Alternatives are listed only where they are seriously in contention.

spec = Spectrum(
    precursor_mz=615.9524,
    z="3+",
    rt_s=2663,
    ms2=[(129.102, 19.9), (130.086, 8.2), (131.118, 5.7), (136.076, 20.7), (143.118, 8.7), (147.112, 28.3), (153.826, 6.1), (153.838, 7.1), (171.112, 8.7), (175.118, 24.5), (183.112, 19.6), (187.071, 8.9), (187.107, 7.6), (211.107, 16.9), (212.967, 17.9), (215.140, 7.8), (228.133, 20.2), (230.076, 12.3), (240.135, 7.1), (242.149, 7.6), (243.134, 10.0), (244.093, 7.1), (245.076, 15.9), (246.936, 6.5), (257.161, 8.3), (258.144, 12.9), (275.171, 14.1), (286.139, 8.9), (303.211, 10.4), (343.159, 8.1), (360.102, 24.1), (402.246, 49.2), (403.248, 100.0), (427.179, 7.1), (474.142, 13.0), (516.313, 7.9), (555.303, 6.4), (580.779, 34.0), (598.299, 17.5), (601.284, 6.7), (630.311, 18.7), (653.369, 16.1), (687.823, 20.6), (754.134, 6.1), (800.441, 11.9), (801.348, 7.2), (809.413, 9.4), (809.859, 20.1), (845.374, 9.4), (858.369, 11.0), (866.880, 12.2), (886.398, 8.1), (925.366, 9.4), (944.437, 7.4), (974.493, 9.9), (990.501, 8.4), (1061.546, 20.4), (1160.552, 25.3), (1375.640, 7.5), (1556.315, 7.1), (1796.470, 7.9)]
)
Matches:
  LNDEDVGEC[Propionamide]FHQIQK | 99%
Modified residues: propionamide on C9
Share of listed intensity explained: 43%
Fragment assignments: 129.102 (y(1)-H2O+), 130.086 (y(1)-NH3+), 147.112 (y(1)+), 211.107 (b(2)-NH3+), 228.133 (b(2)+), 257.161 (y(2)-H2O+), 258.144 (y(2)-NH3+), 275.171 (y(2)+), 286.139 (VGE internal), 343.159 (b(3)+), 360.102 (DED internal), 474.142 (NDED internal), 516.313 (y(4)+), 580.779 (y(9)++), 630.311 (y(10)++), 653.369 (y(5)+), 687.823 (y(11)++), 800.441 (y(6)+), 801.348 (y(13)-NH3++), 809.859 (y(13)++), 858.369 (y(14)-NH3++), 866.880 (y(14)++), 974.493 (y(7)+), 1160.552 (y(9)+)

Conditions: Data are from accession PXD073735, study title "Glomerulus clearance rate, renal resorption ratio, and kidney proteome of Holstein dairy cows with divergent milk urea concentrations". The material is from Bos taurus. The sample: strain: German Holstein; material: kidney cortex and medulla; medium: total mixed ration, 15% crude protein. Proteolysis was carried out with trypsin. Acquisition was done on Q Exactive HF.